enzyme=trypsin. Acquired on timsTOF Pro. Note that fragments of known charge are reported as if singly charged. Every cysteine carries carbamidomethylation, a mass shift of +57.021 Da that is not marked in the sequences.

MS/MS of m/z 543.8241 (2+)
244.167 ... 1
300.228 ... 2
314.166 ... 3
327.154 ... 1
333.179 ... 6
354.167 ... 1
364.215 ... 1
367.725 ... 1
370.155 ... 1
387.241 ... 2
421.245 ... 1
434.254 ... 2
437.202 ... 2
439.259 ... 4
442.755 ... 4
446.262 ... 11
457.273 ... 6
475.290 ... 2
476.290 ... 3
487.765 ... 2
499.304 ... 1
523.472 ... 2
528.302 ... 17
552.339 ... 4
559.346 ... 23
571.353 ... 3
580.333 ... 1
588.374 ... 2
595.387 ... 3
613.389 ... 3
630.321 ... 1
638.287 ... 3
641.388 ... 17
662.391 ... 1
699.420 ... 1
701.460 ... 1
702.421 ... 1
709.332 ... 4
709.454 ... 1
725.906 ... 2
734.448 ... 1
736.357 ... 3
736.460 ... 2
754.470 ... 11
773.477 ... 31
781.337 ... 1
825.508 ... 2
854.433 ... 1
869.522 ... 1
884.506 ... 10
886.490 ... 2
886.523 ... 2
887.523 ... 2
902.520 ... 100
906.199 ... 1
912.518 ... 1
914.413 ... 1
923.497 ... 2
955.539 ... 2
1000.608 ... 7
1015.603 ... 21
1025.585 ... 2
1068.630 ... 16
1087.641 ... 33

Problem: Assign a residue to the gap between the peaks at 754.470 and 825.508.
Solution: Peak-to-peak difference 71.038; matches alanine (A), residue mass 71.037.

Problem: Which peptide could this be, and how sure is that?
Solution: ALEK[hydroxyisobutyryl]ILADK
ID confidence: probable
Other contenders: nothing close

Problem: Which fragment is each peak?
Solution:
314.166,b3
333.179,y3
387.241,y6^2
442.755,y7-H2O^2
446.262,y4
499.304,y8-H2O^2
528.302,b4
559.346,y5
613.389,a5
641.388,b5
736.460,b6-H2O
754.470,b6
773.477,y6
825.508,b7
884.506,y7-H2O
902.520,y7
923.497,b8-NH3
1015.603,y8

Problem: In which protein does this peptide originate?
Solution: Brefeldin A-inhibited guanine nucleotide-exchange protein 1 (Arfgef1, G3X9K3), residues 15 to 23; the same sequence is also encoded elsewhere (other genes: 1).

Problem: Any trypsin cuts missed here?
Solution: Zero missed sites.